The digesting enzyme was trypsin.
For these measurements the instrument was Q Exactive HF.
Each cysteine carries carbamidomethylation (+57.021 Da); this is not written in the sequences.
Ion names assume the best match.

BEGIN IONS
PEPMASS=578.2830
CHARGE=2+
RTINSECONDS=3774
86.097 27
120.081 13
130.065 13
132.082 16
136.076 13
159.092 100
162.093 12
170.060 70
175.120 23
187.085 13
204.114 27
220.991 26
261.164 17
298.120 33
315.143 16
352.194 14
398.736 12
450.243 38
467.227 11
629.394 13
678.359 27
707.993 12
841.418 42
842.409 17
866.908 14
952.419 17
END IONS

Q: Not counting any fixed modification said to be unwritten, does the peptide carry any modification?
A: No modification to report.

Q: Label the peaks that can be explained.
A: immonium F at 120.081; immonium Y at 136.076; immonium W at 159.092; y1 at 175.120; b2-NH3 at 298.120; b2 at 315.143; y4 at 450.243; y6 at 678.359; y7 at 841.418

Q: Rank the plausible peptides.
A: WQYVEGFAR [firm]